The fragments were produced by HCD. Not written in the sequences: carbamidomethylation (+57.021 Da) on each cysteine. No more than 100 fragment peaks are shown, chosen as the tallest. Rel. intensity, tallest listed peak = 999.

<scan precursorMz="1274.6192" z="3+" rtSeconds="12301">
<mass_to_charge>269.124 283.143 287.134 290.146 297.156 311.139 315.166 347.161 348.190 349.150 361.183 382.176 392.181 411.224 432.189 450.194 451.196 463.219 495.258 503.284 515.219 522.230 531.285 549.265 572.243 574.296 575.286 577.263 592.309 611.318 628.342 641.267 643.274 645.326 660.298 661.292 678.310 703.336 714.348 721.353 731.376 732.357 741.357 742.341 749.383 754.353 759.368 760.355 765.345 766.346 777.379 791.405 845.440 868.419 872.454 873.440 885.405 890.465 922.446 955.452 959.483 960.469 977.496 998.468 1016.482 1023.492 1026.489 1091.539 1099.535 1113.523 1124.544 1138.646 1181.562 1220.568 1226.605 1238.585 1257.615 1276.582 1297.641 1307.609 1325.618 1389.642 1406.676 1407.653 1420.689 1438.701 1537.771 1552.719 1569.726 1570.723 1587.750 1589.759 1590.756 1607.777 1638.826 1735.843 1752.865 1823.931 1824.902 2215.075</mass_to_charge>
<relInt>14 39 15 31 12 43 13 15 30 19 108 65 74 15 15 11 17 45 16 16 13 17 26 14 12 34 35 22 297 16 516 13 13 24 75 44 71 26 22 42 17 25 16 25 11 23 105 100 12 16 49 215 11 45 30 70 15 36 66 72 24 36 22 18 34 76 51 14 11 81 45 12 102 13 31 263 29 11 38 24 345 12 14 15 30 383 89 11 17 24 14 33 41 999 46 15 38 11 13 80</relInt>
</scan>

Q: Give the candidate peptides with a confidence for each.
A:
- FNSIMKCDVDIRKDLYANTVLSGGTTMYPGIADR, probability 90%

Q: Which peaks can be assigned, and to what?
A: internal-ANT-H2O (269.12), internal-ANT (287.13), y2 (290.15), internal-NSI-H2O (297.16), internal-NSI (315.17), internal-LYA (348.19), b3 (349.15), y3 (361.18), internal-DLY (392.18), internal-DLYA (463.22), y5 (531.29), y6-NH3 (611.32), y6 (628.34), y7 (791.41), y17-NH3++ (868.42), y8 (922.45), y9 (1023.49), y21-NH3++ (1099.54), y10 (1124.54), y11 (1181.56), y12-H2O (1220.57), y12 (1238.59), y13-H2O (1307.61), y13 (1325.62), y14-H2O (1420.69), y14 (1438.70), y15 (1537.77), y16 (1638.83), y17-NH3 (1735.84), y17 (1752.87), y21 (2215.08)

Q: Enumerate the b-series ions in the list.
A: b3.

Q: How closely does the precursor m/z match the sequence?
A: We calculate m/z 1274.6268, so the error is -6.0 ppm.

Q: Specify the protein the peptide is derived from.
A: Actin, cytoplasmic 2 (ACTG1, P63261), residues 279 to 312; it is shared, with other genes numbering 1.

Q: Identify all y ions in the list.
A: y2, y3, y5, y6, y7, y8, y9, y10, y11, y12, y13, y14, y15, y16, y17 and y21.